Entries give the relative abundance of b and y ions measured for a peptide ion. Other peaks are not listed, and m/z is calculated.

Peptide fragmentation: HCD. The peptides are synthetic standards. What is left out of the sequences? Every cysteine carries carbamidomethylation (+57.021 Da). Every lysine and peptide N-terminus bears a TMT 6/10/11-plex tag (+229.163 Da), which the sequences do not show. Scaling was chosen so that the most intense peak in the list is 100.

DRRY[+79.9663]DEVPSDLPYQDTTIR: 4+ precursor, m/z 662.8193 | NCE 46
175.119[64] = y1|251.153[11] = b2++|288.203[13] = y2|339.157[27] = b5+++|345.197[50] = b1|382.171[14] = b6+++
389.251[17] = y3|415.194[5] = b7+++|450.718[9] = b4++|490.298[78] = y4|508.232[100] = b5++|572.753[78] = b6++
605.325[40] = y5|622.287[31] = b7++|670.814[5] = b8++|714.330[18] = b9++|733.384[57] = y6|771.843[79] = b10++
896.447[47] = y7|993.500[35] = y8

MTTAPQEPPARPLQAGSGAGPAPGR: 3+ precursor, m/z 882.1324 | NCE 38
175.119[9] = y1|329.193[10] = y3|361.211[18] = b1|462.258[15] = b2|497.283[4] = y5|554.305[2] = y6
563.306[21] = b3|634.343[38] = b4|682.363[4] = y8|705.374[3] = b11++|826.417[6] = y10|828.950[100] = y18++
859.455[8] = b6|897.454[8] = y11|988.497[25] = b7|1006.027[21] = y21++|1010.528[4] = b18++|1025.512[4] = y12
1041.546[7] = y22++|1046.046[5] = b19++|1074.557[5] = b20++|1092.069[5] = y23++|1142.593[10] = y24++|1158.602[4] = b22++
1235.649[29] = y14

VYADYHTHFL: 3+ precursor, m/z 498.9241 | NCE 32
132.102[9] = y1|279.170[27] = y2|327.672[18] = y5++|329.239[19] = b1|409.203[23] = y6++|416.229[10] = y3
489.748[18] = b6++|492.302[21] = b2|517.277[17] = y4|540.272[29] = b7++|563.339[15] = b3|583.767[1] = y9++
608.801[28] = b8++|654.336[9] = y5|678.366[100] = b4|682.335[7] = b9++|817.399[2] = y6|841.429[21] = b5
932.426[1] = y7|978.488[8] = b6|1079.536[8] = b7

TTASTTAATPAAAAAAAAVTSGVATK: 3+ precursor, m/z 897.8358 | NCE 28
331.218[3] = b1|376.276[37] = y1|477.323[64] = y2|503.303[1] = b3|548.361[72] = y3|567.340[1] = y10++
647.429[31] = y4|704.450[100] = y5|791.482[58] = y6|863.467[10] = b7|892.530[79] = y7|934.504[19] = b8
991.599[43] = y8|1035.552[55] = b9|1062.636[33] = y9|1133.673[19] = y10|1203.642[3] = b11|1204.710[10] = y11
1274.679[3] = b12|1275.747[6] = y12|1345.716[6] = b13|1346.784[4] = y13|1416.753[4] = b14|1487.790[3] = b15
1558.827[1] = b16|1700.902[3] = b18

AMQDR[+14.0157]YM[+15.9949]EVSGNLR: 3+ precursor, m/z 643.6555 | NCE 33
175.119[100] = y1|288.203[10] = y2|301.207[22] = b1|423.229[26] = b5++|432.248[21] = b2|459.267[22] = y4
504.760[9] = b6++|542.758[13] = y9++|546.299[71] = y5|560.306[26] = b3|627.817[71] = y10++|645.368[68] = y6
675.333[92] = b4|692.334[23] = b9++|735.850[16] = b10++|764.360[20] = b11++|774.410[51] = y7|821.382[80] = b12++
877.924[37] = b13++|921.446[14] = y8|1084.509[15] = y9

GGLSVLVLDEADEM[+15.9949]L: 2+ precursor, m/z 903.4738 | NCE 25
279.137[73] = y2|408.180[15] = y3|457.297[9] = b3|523.207[14] = y4|544.329[7] = b4|594.244[9] = y5
643.398[30] = b5|723.287[5] = y6|756.482[49] = b6|838.313[8] = y7|855.550[100] = b7|951.398[17] = y8
968.634[60] = b8|1050.466[5] = y9|1083.661[31] = b9|1212.704[31] = b10|1283.741[34] = b11|1398.768[21] = b12
1527.810[23] = b13

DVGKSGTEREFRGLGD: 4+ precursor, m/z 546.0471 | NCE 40
134.045[80] = y1|191.066[70] = y2|345.197[70] = b1|429.776[60] = b4++|444.266[20] = b2|463.601[20] = b9+++
473.292[40] = b5++|475.246[60] = y8++|501.287[10] = b3|501.803[60] = b6++|506.616[20] = b10+++|552.327[40] = b7++
555.638[20] = b11+++|579.974[20] = y14+++|607.672[20] = b12+++|612.997[100] = y15+++|616.848[50] = b8++|662.318[10] = y12++
664.341[70] = y6|793.384[50] = y7|840.947[20] = y13++